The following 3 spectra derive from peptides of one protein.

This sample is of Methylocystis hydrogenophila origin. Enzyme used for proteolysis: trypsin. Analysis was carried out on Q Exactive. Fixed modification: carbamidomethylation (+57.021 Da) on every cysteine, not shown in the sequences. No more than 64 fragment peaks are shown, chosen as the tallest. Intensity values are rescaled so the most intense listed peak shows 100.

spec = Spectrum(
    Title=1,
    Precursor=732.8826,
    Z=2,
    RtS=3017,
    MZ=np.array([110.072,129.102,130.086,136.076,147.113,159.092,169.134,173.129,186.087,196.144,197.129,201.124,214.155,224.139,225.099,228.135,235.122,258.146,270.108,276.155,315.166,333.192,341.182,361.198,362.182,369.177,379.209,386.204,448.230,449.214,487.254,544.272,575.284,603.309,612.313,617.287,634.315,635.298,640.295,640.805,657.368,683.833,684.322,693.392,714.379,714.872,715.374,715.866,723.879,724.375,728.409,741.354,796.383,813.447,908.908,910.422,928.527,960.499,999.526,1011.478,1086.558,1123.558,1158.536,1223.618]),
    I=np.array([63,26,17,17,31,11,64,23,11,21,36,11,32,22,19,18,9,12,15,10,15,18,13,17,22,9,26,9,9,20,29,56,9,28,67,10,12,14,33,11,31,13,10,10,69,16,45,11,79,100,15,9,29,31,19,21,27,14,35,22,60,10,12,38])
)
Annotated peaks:
immonium H	110.072
y1-H2O	129.102
y1-NH3	130.086
y1	147.113
immonium W	159.092
a2	214.155
b2-H2O	224.139
int(HS)	225.099
int(GLG)	228.135
y2-H2O	258.146
y2	276.155
b3-H2O	361.198
b3-NH3	362.182
b3	379.209
b4-H2O	448.230
b4-NH3	449.214
y4	487.254
y5	544.272
y11-H2O 2+	603.309
y11 2+	612.313
b5-H2O	634.315
b5-NH3	635.298
y7	714.379
precursor-H2O 2+	723.879
precursor-NH3 2+	724.375
y8	813.447
b9-H2O	960.499
y9	999.526
y10	1086.558
y11	1223.618
ID: QIHSWVGLGPNEK (confident)

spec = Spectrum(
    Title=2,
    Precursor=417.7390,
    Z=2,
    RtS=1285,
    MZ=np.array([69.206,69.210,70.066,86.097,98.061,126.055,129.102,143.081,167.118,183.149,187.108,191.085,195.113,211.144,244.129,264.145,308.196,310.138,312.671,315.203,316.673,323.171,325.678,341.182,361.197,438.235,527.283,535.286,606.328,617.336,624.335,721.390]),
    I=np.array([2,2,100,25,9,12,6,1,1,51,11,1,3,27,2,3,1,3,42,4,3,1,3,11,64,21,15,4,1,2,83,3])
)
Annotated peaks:
immonium P	70.066
immonium L/I	86.097
int(PP-CO)	167.118
a2	183.149
y2	187.108
int(PP)	195.113
b2	211.144
int(DK)	244.129
y5 2+	264.145
b3	308.196
int(PPD)	310.138
y6 2+	312.671
y3	315.203
int(PDK)	341.182
y7 2+	361.197
int(PPDK)	438.235
y5	527.283
int(PPPDK)	535.286
y6-H2O	606.328
y6	624.335
y7	721.390
ID: LPPPDKPA (confident)

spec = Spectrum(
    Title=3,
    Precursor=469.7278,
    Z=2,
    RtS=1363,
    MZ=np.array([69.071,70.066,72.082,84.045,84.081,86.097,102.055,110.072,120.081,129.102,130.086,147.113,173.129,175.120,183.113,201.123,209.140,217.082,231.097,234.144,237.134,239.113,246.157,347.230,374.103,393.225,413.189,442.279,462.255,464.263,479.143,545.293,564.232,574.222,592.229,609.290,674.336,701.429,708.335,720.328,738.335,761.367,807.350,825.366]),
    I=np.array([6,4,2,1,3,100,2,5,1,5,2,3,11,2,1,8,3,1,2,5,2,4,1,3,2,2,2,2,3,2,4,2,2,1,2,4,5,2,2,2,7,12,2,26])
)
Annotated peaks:
immonium E-H2O	84.045
immonium K-NH3	84.081
immonium L/I	86.097
immonium E	102.055
y1-H2O	129.102
y1-NH3	130.086
y1	147.113
a2	173.129
b2-H2O	183.113
b2	201.123
int(SE)	217.082
y2	234.144
y3	347.230
y7 2+	413.189
y4	462.255
int(SEM[+15.9949]D)	479.143
y5-CH4SO	545.293
a5	564.232
b5-H2O	574.222
b5	592.229
y5	609.290
y6-CH4SO	674.336
y6-H2O	720.328
y6	738.335
y7-CH4SO	761.367
y7-H2O	807.350
y7	825.366
ID: ISEM[+15.9949]DISK (confident)

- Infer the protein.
  DUF937 domain-containing protein (EHO51_15195, A0A3G8M9T5, Methylocystis rosea).

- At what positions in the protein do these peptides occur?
  QIHSWVGLGPNEK (45-57), ISEMDISK (58-65), LPPPDKPA (107-114).

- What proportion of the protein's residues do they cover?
  covered=29; length=114 residues; coverage=25%